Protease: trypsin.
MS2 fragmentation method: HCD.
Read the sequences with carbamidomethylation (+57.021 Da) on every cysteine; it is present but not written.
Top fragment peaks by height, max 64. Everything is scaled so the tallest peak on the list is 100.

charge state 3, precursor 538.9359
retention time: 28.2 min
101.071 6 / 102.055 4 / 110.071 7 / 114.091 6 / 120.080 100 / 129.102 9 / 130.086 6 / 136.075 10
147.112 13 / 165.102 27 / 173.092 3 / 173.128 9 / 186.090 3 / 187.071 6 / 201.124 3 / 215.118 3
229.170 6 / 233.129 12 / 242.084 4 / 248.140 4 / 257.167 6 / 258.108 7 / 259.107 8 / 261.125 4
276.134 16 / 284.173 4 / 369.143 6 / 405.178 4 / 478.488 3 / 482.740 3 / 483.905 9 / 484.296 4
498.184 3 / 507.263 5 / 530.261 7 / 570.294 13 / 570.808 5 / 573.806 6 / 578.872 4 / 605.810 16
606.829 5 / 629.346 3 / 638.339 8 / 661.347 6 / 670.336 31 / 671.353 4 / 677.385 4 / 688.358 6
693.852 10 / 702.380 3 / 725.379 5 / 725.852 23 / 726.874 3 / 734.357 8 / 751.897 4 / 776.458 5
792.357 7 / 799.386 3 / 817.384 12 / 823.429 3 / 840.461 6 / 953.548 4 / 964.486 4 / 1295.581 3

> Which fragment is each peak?
147.112	y1
677.385	y5
570.294	y9++
605.810	y10++
670.336	y11++
734.357	y12++
276.134	b2
405.178	b3
129.102	y1-H2O
130.086	y1-NH3
823.429	y6-NH3
638.339	y11-CH4SO++
259.107	b2-NH3
725.852	b12-H2O++
248.140	a2
187.071	internal GE
233.129	internal M[+15.9949]L-CO
258.108	internal QE
261.125	internal M[+15.9949]L
101.071	immonium Q
102.055	immonium E
120.080	immonium F
136.075	immonium Y

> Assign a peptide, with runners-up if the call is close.
FQEAGELYNRM[+15.9949]LK
Conf.: near certain, 99%